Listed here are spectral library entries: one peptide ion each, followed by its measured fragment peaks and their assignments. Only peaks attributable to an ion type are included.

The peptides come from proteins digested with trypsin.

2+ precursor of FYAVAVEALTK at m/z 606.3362
peak 283.144 10000 <a2>
peak 120.081 7891 <Imm-F>
peak 901.539 7202 <y9>
peak 136.076 6831 <Imm-Y>
peak 129.102 5981 <y1-H2O>
peak 311.139 5757 <b2>
peak 731.433 5693 <y7>
peak 830.500 3394 <y8>
peak 382.176 3118 <b3>
peak 660.393 2152 <y6>
peak 171.113 1631 <internal-AV>
peak 371.193 1411 <internal-AVEA>
peak 432.289 1203 <y4>
peak 242.151 1180 <internal-AVA>
peak 248.161 1094 <y2>
peak 361.246 919 <y3>
peak 300.156 911 <internal-AVE>
peak 1064.598 853 <y10>
peak 235.107 760 <internal-YA>
Conf.: almost certain

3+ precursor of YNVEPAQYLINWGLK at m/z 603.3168
peak 136.076 10000 <Imm-Y>
peak 730.426 6265 <y6>
peak 843.514 4092 <y7>
peak 617.343 3069 <y5>
peak 1006.573 2947 <y8>
peak 278.114 2544 <b2>
peak 101.070 1992 <Imm-Q>
peak 297.155 1980 <internal-PAQ>
peak 802.375 1633 <b7>
peak 317.219 1282 <y3>
peak 377.183 1218 <b3>
peak 674.312 987 <b6>
peak 159.092 667 <Imm-W>
peak 341.219 466 <internal-LIN>
peak 358.151 450 <internal-NWG>
peak 326.172 436 <internal-VEP>
Conf.: almost certain

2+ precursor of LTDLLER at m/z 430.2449
peak 645.361 10000 <y5>
peak 746.402 8004 <y6>
peak 530.329 4204 <y4>
peak 187.143 3705 <a2>
peak 175.119 3179 <y1>
peak 417.244 1763 <y3>
peak 215.140 1689 <b2>
peak 197.129 1035 <b2-H2O>
peak 728.383 876 <y6-H2O>
peak 304.162 702 <y2>
peak 312.156 575 <b3-H2O>
Conf.: highly likely